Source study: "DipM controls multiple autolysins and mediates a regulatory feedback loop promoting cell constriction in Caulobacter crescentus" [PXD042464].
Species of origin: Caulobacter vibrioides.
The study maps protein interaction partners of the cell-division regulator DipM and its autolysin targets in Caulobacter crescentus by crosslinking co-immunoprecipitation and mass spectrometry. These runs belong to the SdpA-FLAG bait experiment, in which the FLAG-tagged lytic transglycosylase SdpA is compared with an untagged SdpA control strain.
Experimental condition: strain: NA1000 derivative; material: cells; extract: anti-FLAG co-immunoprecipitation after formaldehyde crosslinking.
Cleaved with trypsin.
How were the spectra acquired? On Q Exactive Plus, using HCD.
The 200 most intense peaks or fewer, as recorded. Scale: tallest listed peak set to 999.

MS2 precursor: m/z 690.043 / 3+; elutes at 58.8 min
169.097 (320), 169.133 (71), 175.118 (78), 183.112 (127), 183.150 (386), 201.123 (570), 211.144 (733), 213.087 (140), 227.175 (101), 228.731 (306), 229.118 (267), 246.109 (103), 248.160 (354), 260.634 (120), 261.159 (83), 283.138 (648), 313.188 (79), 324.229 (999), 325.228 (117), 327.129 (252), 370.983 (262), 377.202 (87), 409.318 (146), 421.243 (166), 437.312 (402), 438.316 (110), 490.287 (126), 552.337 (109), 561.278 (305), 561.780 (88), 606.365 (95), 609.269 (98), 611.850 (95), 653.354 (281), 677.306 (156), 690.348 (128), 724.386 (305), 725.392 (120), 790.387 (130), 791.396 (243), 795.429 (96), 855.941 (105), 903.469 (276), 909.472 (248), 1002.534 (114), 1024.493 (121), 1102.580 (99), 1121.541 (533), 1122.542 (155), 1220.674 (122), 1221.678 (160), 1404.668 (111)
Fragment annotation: y2 = 248.160; y3 = 377.202; y4 = 490.287; y5 = 653.354; y6 = 724.386; y7 = 795.429; y8 = 909.472; y9 = 1024.493; y10 = 1121.541; y10 2+ = 561.278; b2 = 229.118; b5 = 552.337; b4-H2O = 421.243; a2 = 201.123; PAN internal = 283.138; PLL internal = 324.229; NPD internal = 327.129; PLLI internal = 437.312; PLLI internal M+1 = 438.316; y10 2+ M+1 = 561.780; y6 M+1 = 725.392; y10 M+1 = 1122.542
Best match: EVPLLIPANPDNAAYLETK, probable, 90%
Bonds covered: 11 of 18 | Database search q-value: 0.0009 | Precursor neutral mass: 2067.107 Da | Stretches of unproven order: E1-V2, P3-L5, I6-N9, T18-K19